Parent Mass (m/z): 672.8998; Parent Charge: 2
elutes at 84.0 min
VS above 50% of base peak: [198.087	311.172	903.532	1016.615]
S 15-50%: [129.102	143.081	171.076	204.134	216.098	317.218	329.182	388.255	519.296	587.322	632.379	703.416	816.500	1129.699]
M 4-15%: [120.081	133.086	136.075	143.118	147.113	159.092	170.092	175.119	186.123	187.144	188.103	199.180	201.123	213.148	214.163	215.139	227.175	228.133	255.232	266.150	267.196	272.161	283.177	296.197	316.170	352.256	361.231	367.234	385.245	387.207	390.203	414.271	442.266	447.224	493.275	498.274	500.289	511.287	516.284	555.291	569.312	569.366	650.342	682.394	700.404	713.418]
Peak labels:
147.113  y_1
204.134  y_2
317.218  y_3
388.255  y_4
519.296  y_5
632.379  y_6
703.416  y_7
816.500  y_8
903.532  y_9
1016.615  y_10
1129.699  y_11
216.098  b_2
329.182  b_3
442.266  b_4
713.418  b_7
129.102  y_1-H2O
186.123  y_2-H2O
198.087  b_2-H2O
311.172  b_3-H2O
511.287  b_5-H2O
188.103  a_2
414.271  a_4
187.144  internal TL-CO
199.180  internal LI-CO
201.123  internal IS
215.139  internal TL
227.175  internal LI
272.161  internal SLA
316.170  internal ALM
385.245  internal ISLA
387.207  internal ALMA
Candidate sequences:
1. (cam)-GTLISLALMAIGK: moderate

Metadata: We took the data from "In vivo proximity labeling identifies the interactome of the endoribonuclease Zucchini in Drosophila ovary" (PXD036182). The sample comes from Drosophila melanogaster. Sample details: material: ovary; genotype: transgenic Zucchini-TurboID; treatment: bait: Zucchini-TurboID; extract: streptavidin-enriched biotinylated peptides. Protease used: trypsin. The measurements used Orbitrap Eclipse as the mass spectrometer and HCD for fragmentation.